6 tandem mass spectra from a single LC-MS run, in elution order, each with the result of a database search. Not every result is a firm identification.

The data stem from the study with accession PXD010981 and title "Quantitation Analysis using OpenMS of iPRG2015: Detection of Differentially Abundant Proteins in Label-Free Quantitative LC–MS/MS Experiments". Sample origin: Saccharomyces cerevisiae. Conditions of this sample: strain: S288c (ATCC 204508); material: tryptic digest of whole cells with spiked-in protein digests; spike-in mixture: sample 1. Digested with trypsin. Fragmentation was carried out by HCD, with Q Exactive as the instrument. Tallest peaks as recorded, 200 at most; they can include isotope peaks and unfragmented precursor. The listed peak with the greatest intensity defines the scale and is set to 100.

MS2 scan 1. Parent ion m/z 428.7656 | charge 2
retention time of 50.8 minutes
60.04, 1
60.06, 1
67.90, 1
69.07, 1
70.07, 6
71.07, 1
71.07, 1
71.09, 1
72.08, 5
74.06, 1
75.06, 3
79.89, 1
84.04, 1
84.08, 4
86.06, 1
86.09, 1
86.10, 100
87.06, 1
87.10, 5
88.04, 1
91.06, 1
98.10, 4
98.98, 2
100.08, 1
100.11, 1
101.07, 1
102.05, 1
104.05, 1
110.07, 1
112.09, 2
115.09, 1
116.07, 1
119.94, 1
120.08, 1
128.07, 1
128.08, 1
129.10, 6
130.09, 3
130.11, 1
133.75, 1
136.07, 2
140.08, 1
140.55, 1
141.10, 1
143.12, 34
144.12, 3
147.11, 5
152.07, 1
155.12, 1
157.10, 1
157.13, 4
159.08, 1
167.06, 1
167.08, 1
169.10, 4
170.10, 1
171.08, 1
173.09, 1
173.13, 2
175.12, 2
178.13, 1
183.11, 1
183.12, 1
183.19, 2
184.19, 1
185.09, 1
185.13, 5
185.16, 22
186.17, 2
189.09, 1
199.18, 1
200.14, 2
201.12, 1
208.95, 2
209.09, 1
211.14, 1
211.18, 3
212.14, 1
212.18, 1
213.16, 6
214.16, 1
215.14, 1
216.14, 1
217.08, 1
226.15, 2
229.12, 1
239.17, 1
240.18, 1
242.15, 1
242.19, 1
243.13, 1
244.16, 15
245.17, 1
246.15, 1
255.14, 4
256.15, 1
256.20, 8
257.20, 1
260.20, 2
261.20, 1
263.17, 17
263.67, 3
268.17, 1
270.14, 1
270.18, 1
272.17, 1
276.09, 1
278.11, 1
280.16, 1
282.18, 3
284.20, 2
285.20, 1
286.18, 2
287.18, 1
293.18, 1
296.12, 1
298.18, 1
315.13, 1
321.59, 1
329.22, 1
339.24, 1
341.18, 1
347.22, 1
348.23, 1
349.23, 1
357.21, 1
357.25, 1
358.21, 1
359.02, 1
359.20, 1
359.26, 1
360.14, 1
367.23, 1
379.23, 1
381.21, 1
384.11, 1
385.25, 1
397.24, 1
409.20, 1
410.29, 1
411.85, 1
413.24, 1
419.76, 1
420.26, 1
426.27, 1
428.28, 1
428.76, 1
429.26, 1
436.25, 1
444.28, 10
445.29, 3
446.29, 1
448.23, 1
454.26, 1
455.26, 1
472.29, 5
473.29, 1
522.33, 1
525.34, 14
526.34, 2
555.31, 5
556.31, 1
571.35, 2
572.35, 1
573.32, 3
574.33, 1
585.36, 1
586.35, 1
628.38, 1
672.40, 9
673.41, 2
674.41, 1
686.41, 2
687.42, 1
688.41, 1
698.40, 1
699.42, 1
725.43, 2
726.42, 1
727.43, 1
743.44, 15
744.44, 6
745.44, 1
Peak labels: 175.12 y1, 272.17 y2, 385.25 y3, 743.44 y6, 242.19 b2, 472.29 b4, 585.36 b5, 293.18 b5++, 255.14 y2-NH3, 725.43 y6-H2O, 454.26 b4-H2O, 444.28 a4, 419.76 prec-H2O++, 428.76 prec++, 70.07 imm(P), 74.06 imm(T), 84.04 imm(E-H2O), 84.08 imm(K-NH3), 86.10 imm(L/I), 102.05 imm(E), 112.09 imm(R-NH3), 71.07 imm(P) M+1, 87.10 imm(L/I) M+1, 256.15 y2-NH3 M+1, 420.26 prec-H2O++ M+1, 445.29 a4 M+1, 446.29 a4 M+2, 455.26 b4-H2O M+1, 473.29 b4 M+1, 744.44 y6 M+1, 745.44 y6 M+2
First choice: IKETLPR
How sure: 0.45
Not ruled out: something else, probability 0.55
Measured neutral mass: 855.517 Da

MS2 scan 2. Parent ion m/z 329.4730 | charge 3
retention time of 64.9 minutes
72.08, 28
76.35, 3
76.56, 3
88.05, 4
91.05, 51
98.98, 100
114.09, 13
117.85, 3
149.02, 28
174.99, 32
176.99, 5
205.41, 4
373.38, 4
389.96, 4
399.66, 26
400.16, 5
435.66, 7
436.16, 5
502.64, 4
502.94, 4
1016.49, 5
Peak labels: none
First choice: unknown
Measured neutral mass: 985.397 Da

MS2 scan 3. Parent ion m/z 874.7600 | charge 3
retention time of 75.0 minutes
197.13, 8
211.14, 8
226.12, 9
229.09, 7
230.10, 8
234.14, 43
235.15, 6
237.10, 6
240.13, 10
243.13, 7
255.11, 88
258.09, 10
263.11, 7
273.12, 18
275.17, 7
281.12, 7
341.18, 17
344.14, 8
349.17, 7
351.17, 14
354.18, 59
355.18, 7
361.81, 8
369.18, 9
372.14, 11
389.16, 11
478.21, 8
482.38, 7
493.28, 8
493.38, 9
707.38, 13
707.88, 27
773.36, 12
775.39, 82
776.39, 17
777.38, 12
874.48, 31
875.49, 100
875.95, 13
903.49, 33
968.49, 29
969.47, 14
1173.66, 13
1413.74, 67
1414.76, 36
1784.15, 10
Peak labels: none
First choice: unknown
Measured neutral mass: 2621.258 Da

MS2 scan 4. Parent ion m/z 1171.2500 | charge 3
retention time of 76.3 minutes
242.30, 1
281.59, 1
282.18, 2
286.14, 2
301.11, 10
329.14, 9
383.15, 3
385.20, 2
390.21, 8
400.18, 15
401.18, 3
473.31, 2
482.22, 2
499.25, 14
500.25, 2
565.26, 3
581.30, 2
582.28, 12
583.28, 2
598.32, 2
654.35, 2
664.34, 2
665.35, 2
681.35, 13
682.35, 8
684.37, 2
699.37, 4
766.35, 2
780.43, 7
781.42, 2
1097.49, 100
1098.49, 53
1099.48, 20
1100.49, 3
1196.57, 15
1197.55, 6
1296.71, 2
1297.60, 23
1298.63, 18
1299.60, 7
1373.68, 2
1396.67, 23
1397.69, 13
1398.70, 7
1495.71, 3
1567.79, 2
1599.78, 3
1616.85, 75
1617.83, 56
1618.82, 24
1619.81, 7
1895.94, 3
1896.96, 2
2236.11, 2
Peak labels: none
First choice: no confident match
Measured neutral mass: 3510.728 Da

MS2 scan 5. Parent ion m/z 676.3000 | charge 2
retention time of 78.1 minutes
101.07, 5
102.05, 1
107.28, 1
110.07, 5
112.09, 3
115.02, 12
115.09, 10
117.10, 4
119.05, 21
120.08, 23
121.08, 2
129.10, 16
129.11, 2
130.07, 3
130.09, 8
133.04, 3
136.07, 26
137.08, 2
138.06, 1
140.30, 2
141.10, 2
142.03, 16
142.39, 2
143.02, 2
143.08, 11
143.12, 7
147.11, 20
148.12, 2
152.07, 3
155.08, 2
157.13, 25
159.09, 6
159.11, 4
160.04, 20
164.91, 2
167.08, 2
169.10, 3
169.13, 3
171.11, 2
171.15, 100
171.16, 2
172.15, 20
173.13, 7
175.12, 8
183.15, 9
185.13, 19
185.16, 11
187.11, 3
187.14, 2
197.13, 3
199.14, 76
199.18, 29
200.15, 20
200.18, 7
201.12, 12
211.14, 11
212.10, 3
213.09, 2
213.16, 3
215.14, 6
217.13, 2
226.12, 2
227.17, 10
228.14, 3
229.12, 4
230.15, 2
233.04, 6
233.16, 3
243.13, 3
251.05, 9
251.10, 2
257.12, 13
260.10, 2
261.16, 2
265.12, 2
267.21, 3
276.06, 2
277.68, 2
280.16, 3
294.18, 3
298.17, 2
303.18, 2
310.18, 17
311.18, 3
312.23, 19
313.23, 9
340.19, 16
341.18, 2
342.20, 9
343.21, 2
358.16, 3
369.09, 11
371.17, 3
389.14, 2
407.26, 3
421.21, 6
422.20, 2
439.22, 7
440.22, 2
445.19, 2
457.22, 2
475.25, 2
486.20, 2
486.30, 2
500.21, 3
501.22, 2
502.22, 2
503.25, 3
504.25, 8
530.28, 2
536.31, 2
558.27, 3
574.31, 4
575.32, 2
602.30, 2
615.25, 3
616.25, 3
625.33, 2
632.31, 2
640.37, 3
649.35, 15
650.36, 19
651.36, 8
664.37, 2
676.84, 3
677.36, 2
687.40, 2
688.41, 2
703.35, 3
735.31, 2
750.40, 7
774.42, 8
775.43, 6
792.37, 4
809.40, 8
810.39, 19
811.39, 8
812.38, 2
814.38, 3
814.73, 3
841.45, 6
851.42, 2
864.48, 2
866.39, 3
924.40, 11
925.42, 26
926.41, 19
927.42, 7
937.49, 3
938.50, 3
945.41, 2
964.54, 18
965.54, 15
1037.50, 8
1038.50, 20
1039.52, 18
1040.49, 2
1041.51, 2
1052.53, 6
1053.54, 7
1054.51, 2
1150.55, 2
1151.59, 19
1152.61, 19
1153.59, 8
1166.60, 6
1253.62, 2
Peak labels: none
First choice: unknown
Measured neutral mass: 1350.585 Da

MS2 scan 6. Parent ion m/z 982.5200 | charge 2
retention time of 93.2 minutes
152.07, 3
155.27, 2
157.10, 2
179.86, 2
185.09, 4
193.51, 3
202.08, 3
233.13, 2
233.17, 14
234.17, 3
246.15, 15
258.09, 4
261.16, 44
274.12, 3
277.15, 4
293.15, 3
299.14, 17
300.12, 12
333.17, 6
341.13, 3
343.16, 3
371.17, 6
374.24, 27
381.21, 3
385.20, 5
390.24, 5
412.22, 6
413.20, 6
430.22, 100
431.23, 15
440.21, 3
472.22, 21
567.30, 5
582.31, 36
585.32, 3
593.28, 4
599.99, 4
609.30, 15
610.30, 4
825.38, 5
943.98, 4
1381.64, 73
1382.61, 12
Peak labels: none
First choice: unassigned
Measured neutral mass: 1963.025 Da